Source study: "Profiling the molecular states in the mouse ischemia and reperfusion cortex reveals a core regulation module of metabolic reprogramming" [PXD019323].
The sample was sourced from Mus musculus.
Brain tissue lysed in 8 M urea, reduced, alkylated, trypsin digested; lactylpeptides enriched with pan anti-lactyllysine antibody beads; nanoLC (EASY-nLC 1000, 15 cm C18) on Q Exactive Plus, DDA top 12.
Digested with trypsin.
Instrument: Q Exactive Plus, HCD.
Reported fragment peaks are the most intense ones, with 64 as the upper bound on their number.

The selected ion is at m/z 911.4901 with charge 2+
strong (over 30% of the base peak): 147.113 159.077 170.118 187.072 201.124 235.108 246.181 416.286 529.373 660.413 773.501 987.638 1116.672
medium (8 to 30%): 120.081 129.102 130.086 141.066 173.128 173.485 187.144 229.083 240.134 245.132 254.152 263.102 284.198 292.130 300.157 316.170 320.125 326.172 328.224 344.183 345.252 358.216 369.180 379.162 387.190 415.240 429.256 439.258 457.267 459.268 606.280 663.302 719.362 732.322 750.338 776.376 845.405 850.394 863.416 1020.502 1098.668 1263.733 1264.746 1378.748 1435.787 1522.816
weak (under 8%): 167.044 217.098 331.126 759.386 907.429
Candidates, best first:
1) GELSGDFEK[+86.0368]LMLAVVK - 0.90
Molecular formula: C82H136N18O26S
Mass error: +3.4 ppm
Explained intensity: 79%
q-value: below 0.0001
Precursor neutral mass: 1820.966 Da
Order taken from the database: G1-E2
Interpreted peaks:
- 147.113: y1
- 246.181: y2
- 345.252: y3
- 416.286: y4
- 529.373: y5
- 660.413: y6
- 773.501: y7
- 987.638: y8
- 1116.672: y9
- 1263.733: y10
- 1378.748: y11
- 1435.787: y12
- 1522.816: y13
- 187.072: b2
- 300.157: b3
- 387.190: b4
- 129.102: y1-H2O
- 130.086: y1-NH3
- 328.224: y3-NH3
- 1098.668: y9-H2O
- 369.180: b4-H2O
- 159.077: a2
- 173.128: internal-LS-CO
- 201.124: internal-LS
- 235.108: internal-DF-CO
- 245.132: internal-LM
- 263.102: internal-DF
- 284.198: internal-LAV
- 316.170: internal-MLA
- 320.125: internal-GDF
- 326.172: internal-EK[+86.0368]-H2O
- 344.183: internal-EK[+86.0368]
- 358.216: internal-LML
- 415.240: internal-MLAV
- 429.256: internal-LMLA
- 439.258: internal-EK[+86.0368]L-H2O
- 457.267: internal-EK[+86.0368]L
- 459.268: internal-K[+86.0368]LM
- 606.280: internal-DFEK[+86.0368]
- 120.081: immonium F
- 1264.746: y10 isotope